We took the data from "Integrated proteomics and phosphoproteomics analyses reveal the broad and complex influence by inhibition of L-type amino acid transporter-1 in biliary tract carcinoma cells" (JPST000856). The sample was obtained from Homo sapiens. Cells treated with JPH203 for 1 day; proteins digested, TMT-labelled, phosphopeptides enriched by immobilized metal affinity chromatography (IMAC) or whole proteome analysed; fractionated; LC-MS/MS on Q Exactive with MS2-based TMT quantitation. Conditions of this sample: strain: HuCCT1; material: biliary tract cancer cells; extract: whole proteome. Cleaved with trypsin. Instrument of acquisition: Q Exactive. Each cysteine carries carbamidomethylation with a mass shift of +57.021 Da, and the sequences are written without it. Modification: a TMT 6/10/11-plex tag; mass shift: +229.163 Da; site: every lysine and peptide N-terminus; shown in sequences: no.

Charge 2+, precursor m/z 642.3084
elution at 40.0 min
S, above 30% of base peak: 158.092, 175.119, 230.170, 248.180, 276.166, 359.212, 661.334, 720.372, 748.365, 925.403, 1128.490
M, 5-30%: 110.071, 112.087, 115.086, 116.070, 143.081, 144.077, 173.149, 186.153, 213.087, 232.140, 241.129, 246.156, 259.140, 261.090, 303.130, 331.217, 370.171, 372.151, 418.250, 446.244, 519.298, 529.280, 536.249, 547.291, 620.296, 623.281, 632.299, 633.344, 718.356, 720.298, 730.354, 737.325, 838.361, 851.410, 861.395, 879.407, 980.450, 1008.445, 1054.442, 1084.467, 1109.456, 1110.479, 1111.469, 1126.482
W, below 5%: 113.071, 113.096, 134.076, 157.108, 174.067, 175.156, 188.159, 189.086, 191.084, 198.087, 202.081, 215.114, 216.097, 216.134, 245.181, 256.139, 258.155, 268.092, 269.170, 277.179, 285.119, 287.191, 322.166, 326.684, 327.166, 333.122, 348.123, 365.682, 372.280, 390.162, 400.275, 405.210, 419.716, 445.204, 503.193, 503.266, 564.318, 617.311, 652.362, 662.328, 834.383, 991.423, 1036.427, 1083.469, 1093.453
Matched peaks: 112.087: imm(R-NH3); 157.108: y1-H2O; 158.092: y1-NH3; 175.119: y1; 189.086: ST internal; 198.087: TN-H2O internal; 202.081: NS internal; 216.097: TN internal; 230.170: whole tag; 258.155: y2-H2O; 259.140: y2-NH3; 261.090: ME internal; 276.166: y2; 285.119: STN-H2O internal; 303.130: STN internal; 331.217: a1; 333.122: NSM internal; 348.123: SME internal; 359.212: b1; 390.162: STNS internal; 405.210: y3; 418.250: a2; 446.244: b2; 519.298: a3; 529.280: b3-H2O; 536.249: y4; 547.291: b3; 623.281: y5; 661.334: b4; 720.298: y6-NH3; 720.372: a5; 730.354: b5-H2O; 737.325: y6; 748.365: b5; 851.410: a6; 861.395: b6-H2O; 879.407: b6; 925.403: y8; 980.450: a7; 991.423: b7-NH3; 1008.445: b7
Peptide matches:
1) ESTNSMETR | 99%
Modifications: only the fixed ones | Mass error: -0.3 ppm | Source protein: Prefoldin subunit 3 (VBP1, P61758) | Observed mass: 1282.602 Da | Order not shown by the fragments: none